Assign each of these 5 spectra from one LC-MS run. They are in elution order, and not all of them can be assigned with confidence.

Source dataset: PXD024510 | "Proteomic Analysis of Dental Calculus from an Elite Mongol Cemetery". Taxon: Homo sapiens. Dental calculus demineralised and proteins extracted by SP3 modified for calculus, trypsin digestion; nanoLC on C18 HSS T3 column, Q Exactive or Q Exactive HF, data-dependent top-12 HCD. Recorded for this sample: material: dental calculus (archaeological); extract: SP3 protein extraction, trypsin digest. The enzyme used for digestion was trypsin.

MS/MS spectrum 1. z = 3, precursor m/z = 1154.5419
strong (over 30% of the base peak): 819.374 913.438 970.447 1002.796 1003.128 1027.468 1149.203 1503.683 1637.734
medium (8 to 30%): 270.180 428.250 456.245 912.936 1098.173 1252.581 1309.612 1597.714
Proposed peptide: GLVGEP(ox)GPAGSKGESGNKGEP(ox)GSAGPQGPP(ox)GPSGEEGK (prob. 0.30)
Ion assignments:
b3: 270.180
a5: 428.250
b5: 456.245
y18++: 819.374
b20++: 912.936
b20++ M+1: 913.438
y10: 970.447
y11: 1027.468
y13: 1252.581
y14: 1309.612
y33++: 1503.683
y18: 1637.734

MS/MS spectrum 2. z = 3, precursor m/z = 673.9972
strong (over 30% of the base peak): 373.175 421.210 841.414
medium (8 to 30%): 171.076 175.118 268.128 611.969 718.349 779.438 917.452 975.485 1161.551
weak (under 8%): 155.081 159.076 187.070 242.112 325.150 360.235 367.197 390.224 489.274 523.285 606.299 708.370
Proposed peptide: GEP(ox)GPVGVQGPP(ox)GP(ox)AGEEGKR (prob. 0.15) or GEP(ox)GP(ox)VGVQGPP(ox)GPAGEEGKR (prob. 0.10) or GEP(ox)GPVGVQGP(ox)P(ox)GPAGEEGKR (prob. 0.10)
Ion assignments (first sequence):
int GP: 155.081
a2: 159.076
int P(ox)G: 171.076
y1: 175.118
b2: 187.070
int GP(ox)A: 242.112
int P(ox)GP: 268.128
int GPP(ox)G: 325.150
y3: 360.235
int P(ox)GPV: 367.197
y8-H2O++: 421.210
y4: 489.274
int P(ox)GPVGV: 523.285
y19+++: 611.969
y8-H2O: 841.414
y19++: 917.452
b13: 1161.551

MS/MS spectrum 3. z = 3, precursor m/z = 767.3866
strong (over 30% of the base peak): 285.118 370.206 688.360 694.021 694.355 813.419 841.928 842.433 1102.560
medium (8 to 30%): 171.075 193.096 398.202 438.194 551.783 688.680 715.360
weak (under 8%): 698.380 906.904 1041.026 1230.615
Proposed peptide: GYP(ox)GNIGPVGAAGAP(ox)GPHGPVGP(ox)AGK (prob. 0.15) or GYP(ox)GNIGPVGAAGAP(ox)GPHGP(ox)VGPAGK (prob. 0.15)
Ion assignments (first sequence):
a2: 193.096
int P(ox)GN: 285.118
y4-H2O: 370.206
int P(ox)GNI: 398.202
y12++: 551.783
y24+++: 694.021
y24+++ M+1: 694.355
y8: 698.380
y17++: 715.360
y19++: 813.419
y20++: 841.928
y20++ M+1: 842.433
y12: 1102.560
y14: 1230.615

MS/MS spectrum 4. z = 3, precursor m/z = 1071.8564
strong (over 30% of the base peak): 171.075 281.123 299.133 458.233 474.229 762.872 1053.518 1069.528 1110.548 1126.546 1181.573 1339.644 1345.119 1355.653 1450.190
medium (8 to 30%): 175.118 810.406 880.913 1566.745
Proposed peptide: GP(ox)SGPP(ox)GPDGNKGEP(ox)GVVGAVGTAGPSGPSGLPGER (prob. 0.10) or GPSGP(ox)P(ox)GPDGNKGEP(ox)GVVGAVGTAGPSGPSGLPGER (prob. 0.10) or GPSGPP(ox)GP(ox)DGNKGEP(ox)GVVGAVGTAGPSGPSGLPGER (prob. 0.10)
Ion assignments (first sequence):
b2: 171.075
y1: 175.118
int GPSG: 299.133
y4: 458.233
y11: 1053.518
y12: 1110.548
y13: 1181.573
y15: 1339.644
y32++: 1450.190
y18: 1566.745

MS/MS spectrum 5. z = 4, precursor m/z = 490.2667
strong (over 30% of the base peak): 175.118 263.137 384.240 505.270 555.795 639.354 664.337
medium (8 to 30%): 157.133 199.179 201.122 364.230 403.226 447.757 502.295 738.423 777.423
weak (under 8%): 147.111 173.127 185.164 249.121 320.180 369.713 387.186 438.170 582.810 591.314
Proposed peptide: IIHGN(deam)QIATN(deam)GVVHVIDR (prob. 0.50) or IIHGNQ(deam)IATN(deam)GVVHVIDR (prob. 0.45)
Ion assignments (first sequence):
y1: 175.118
a2: 199.179
y5++: 320.180
b3: 364.230
y6++: 369.713
y3: 403.226
int HGN(deam)Q: 438.170
y8++: 447.757
y4: 502.295
y9++: 505.270
y10++: 555.795
y11++: 591.314
y5: 639.354
b6: 664.337
y6: 738.423
b7: 777.423